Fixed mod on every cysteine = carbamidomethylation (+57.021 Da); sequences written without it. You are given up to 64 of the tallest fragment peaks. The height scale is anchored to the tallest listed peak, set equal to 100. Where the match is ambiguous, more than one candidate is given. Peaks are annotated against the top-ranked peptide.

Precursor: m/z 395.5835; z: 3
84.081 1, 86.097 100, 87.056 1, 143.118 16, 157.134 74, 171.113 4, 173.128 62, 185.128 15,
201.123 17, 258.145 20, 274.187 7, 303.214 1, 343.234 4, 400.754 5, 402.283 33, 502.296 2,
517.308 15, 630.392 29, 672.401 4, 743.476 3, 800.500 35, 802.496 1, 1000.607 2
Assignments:
mz,ion
303.214,y2
402.283,y3
517.308,y4
630.392,y5
743.476,y6
800.500,y7
400.754,y7^2
1000.607,y9
185.128,b2
157.134,a2
143.118,internal LG-CO
171.113,internal LG
173.128,internal LS-CO
201.123,internal LS
258.145,internal SLG
84.081,K-NH3 immonium
86.097,L/I immonium
Suggested sequence: ALSLGILDVRK
Estimated probability: 99%
Modified residues: none
Molecular formula: C53H97N15O15
Matched intensity: 96%
Source protein: Putative [LysW]-lysine/[LysW]-ornithine hydrolase (lysK, A0A060HLK9)
Residues: 290-300
Observed mass: 1183.729 Da
Order not shown by the fragments: A1-L2, S3-L4, R10-K11

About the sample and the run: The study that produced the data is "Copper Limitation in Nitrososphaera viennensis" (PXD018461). Biological source: Nitrososphaera viennensis EN76. Sample details: strain: EN76; material: cells; treatment: copper limitation (TETA chelator); time: 13 days; extract: TRIzol protein extract. The digesting enzyme was trypsin. For these measurements the instrument was Q Exactive Plus. Peaks come from MaxQuant's processed lists, in which most multiply charged fragments are given as 1+.